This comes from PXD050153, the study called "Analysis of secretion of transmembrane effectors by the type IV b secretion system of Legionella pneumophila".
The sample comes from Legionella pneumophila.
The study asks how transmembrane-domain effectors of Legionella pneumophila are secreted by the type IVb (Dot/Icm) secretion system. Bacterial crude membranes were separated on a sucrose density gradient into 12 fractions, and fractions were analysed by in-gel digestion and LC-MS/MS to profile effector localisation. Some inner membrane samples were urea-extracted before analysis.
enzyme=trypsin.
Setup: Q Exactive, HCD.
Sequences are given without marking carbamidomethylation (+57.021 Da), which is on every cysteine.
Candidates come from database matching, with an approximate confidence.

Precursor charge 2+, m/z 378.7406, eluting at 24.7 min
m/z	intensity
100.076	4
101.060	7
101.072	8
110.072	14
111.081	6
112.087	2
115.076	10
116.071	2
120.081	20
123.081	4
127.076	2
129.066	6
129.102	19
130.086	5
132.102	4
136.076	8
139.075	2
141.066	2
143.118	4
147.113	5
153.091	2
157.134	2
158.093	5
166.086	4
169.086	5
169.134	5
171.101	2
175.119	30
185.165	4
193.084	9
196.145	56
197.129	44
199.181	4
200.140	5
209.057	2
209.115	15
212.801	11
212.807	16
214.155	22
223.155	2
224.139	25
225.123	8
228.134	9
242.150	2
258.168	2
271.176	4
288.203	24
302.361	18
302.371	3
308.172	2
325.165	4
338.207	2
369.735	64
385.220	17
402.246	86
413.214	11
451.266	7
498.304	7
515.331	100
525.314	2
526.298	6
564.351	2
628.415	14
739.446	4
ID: QLLGGLR, probability 99%
Modified residues: none
Chemical formula: C33H61N11O9
Mass error: +1.7 ppm
Share of listed intensity explained: 55%
Bonds covered: 5 of 6
Precursor neutral mass: 755.467 Da
Cleavage: one end was not made by the enzyme
Order not fixed by the main ion series: none
Peak assignments: y5 (515.331); y4 (402.246); parent-H2O^2 (369.735); y1 (175.119); b2-H2O (224.139); y2 (288.203); a2 (214.155); y4-NH3 (385.220); y6 (628.415); int. LGG (228.134); b2-NH3 (225.123); a1 (101.072); b5-H2O (451.266); y5-NH3 (498.304); y1-NH3 (158.093); y2-NH3 (271.176); immonium R-NH3 (112.087); b3-NH3 (338.207); y5^2 (258.168); b6-H2O (564.351); b2 (242.150)